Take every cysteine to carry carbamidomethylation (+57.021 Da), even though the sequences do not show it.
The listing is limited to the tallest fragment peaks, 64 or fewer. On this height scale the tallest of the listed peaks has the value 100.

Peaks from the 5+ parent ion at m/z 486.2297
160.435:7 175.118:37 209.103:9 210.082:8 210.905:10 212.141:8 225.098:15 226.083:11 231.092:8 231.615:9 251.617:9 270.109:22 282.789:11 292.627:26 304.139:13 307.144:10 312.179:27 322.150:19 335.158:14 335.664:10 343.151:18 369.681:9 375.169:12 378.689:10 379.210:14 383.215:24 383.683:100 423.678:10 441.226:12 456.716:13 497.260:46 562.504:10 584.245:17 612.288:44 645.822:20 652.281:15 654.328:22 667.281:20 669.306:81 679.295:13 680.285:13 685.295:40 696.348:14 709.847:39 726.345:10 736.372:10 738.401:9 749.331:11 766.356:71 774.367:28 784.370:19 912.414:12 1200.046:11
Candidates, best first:
* PSHFDTVQLHAGQENPGDNAHR (high)
Modifications: none; Calculated monoisotopic mass: 2426.1112 Da; Share of listed intensity explained: 76%; Cleavages seen: 15 of 21; Source protein: Homocysteine/cysteine synthase (MET17, P06106); Taxon: Saccharomyces cerevisiae; Measured neutral mass: 2426.112 Da
Peak labels: y7++ at 383.683, y6 at 669.306, y7 at 766.356, y4 at 497.260, y5 at 612.288, b6 at 685.295, b13++ at 709.847, y1 at 175.118, b14++ at 774.367, y2 at 312.179, b5++ at 292.627, y3 at 383.215, internal PGD at 270.109, b12++ at 645.822, b6-H2O at 667.281, b7 at 784.370, b3 at 322.150, b6++ at 343.151, b5 at 584.245, y6-NH3 at 652.281, internal SH at 225.098, y6++ at 335.158, internal QLH at 379.210, b8++ at 456.716, b3-H2O at 304.139, b8 at 912.414, y7-NH3++ at 375.169, y7-NH3 at 749.331, internal HA at 209.103

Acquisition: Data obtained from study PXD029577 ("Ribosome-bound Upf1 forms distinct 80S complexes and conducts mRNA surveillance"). Taxon: Saccharomyces cerevisiae. Sample details: method: Orbitrap Fusion Lumos, C-terminal FLAG tag dataset. Digestion enzyme: trypsin.